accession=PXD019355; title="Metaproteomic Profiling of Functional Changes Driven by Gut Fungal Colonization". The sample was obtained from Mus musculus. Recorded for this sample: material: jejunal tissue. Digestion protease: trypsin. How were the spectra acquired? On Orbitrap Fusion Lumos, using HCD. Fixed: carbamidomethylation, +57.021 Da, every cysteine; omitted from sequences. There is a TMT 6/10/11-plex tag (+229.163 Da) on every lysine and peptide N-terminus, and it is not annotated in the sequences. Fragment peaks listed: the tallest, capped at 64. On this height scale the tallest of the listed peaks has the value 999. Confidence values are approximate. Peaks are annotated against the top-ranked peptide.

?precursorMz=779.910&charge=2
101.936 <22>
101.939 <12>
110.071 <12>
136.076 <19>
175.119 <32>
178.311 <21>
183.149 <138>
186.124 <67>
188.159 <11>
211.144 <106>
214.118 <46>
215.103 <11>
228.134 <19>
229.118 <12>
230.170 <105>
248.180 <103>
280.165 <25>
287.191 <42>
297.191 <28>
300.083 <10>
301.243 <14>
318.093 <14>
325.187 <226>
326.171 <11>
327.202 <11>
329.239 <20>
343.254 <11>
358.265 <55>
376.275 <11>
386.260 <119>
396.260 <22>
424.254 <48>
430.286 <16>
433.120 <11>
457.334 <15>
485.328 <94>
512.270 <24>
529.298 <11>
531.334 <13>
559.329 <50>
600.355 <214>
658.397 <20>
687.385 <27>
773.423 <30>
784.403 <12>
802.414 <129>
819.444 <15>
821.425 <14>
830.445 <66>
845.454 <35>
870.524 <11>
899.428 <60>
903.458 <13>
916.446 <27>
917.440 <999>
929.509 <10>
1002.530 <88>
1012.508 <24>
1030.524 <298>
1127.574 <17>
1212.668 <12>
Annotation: y5 529.298, b1 +G 287.191, b2 +V 386.260, b3 +V 485.328, b4 +D 600.355, b5 +S 687.385, b6 +D 802.414, b7 +D 917.440, b8 +L 1030.524, b9 +P 1127.574, y5-17 512.270, b6-18 784.403, b7-18 899.428, b8-18 1012.508, a2 358.265, a3 457.334, a8 1002.530, internal LP-28 183.149, internal NV-28 186.124, internal LP 211.144, internal NV 214.118, internal VD 215.103, internal LN 228.134, internal DL 229.118, internal DSD-18 300.083, internal DSD 318.093, internal PLN 325.187, internal DLP 326.171, internal LNV 327.202, internal PLNV 424.254, internal DSDD 433.120, whole tag 230.170
Ranking:
- GVVDSDDLPLNVS (firm, 99%)
Formula: C64[13C]4H112N15[15N]O25 | Backbone bonds with an ion: 9 of 12 | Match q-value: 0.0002 | Taxon: Mus musculus | Observed mass: 1557.805 Da | Cleavage: one end was not made by the enzyme